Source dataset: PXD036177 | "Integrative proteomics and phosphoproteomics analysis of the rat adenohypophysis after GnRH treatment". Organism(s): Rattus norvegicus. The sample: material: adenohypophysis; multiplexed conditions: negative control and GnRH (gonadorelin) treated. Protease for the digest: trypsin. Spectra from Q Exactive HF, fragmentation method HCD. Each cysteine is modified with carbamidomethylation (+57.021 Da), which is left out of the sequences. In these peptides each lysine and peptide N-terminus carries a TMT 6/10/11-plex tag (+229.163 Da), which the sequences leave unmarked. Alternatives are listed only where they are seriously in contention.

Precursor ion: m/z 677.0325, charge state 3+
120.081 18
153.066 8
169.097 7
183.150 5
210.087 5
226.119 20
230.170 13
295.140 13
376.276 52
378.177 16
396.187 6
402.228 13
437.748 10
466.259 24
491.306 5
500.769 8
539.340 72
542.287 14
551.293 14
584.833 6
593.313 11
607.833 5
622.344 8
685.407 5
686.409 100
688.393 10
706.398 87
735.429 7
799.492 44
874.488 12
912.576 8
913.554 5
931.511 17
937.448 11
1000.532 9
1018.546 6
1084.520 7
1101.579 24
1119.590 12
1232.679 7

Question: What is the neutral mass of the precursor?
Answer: Evaluating 3 × (m/z − 1.00728) gives 2028.076 Da.

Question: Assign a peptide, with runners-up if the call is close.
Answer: NLSDYDFPILMDK
Confidence: confident, 99%
Also possible: nothing close

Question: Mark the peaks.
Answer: 120.08 is immonium F, 230.17 is tag ion, 376.28 is y1, 491.31 is y2, 622.34 is y3, 735.43 is y4, 937.45 is b6, 1084.52 is b7
Probable second peptide in the scan: FESLPAGSTLIFYK/3 at m/z 677.73, with 539.34 is y2, 593.31 is b3, 686.41 is y3, 706.40 is b4, 799.49 is y4, 874.49 is b6, 912.58 is y5, 931.51 is b7, 1018.55 is b8, 1119.59 is b9, 1232.68 is b10